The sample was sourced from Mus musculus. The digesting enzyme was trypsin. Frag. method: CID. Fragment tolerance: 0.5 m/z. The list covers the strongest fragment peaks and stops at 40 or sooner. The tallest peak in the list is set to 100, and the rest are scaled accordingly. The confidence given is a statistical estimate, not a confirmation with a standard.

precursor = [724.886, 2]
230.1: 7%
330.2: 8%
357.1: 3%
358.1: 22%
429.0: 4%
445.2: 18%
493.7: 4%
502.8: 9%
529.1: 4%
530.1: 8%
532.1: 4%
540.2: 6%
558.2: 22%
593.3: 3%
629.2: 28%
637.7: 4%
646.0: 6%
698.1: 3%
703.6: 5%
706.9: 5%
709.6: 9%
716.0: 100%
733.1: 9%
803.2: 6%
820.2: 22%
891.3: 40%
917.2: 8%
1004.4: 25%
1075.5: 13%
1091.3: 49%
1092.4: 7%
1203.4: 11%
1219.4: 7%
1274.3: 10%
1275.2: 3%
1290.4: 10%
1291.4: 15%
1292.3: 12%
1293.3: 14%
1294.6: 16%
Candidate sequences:
1. [+229.1629]-QSLASSNSAQAR (0.99)
Modified residues: a TMT 6/10/11-plex tag on the N-terminus
Elemental formula: C55[13C]4H102N19[15N]O22
Calculated monoisotopic mass: 1447.7582 Da
Matched intensity: 78%
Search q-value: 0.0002
Neutral mass: 1447.757 Da
Residues whose order the peaks leave open: S8-A9
Fragment assignments:
- 330.2: a1
- 357.1: y3-NH3
- 358.1: b1
- 445.2: y4 or b2
- 493.7: y10-H2O 2+
- 502.8: y10 2+
- 530.1: a3
- 532.1: y5
- 540.2: b3-H2O
- 558.2: b3
- 629.2: b4
- 646.0: y6
- 698.1: b5-H2O
- 716.0: p-H2O 2+
- 733.1: y7
- 820.2: y8
- 891.3: y9
- 917.2: b7
- 1004.4: y10 or b8
- 1075.5: b9
- 1091.3: y11
- 1092.4: y11 13C
- 1203.4: b10
- 1274.3: b11
- 1275.2: b11 13C